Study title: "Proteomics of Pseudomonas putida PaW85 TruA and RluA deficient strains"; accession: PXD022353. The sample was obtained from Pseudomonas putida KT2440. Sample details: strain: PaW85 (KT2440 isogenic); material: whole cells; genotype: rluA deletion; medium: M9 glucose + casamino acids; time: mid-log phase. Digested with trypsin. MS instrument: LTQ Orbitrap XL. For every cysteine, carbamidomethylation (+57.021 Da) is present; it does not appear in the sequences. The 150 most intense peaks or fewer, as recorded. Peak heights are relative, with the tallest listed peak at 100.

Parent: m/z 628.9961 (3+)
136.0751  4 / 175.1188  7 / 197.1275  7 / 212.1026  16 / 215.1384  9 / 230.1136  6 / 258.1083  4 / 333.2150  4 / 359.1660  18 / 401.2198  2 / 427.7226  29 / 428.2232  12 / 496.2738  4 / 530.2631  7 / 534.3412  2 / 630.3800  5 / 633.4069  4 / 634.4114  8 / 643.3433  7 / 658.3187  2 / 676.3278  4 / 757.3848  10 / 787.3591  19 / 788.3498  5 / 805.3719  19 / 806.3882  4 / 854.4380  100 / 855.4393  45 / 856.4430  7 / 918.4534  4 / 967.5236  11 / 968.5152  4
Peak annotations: 333.2150 [y3 +SVK]; 496.2738 [y4 +Y]; 643.3433 [y5 +F]; 757.3848 [y6 +N]; 854.4380 [y7 +P]; 427.7226 [y7^2+]; 967.5236 [y8 +I]; 676.3278 [b6]; 805.3719 [b7 +E]; 918.4534 [b8 +I]; 530.2631 [b5-H2O]; 658.3187 [b6-H2O]; 787.3591 [b7-H2O]; 788.3498 [b7-NH3]; 215.1384 [a2]; 212.1026 [internal PN]; 230.1136 [internal TQ]; 258.1083 [internal QE]; 136.0751 [Imm-Y]; 428.2232 [y7^2+ 13C]; 855.4393 [y7 13C]; 856.4430 [y7 13C2]
Match: ELGFTQEIIPNFYSVK (50%) or EIGFTQEIIPNFYSVK (50%)
The sequence fits with Ile and with Leu.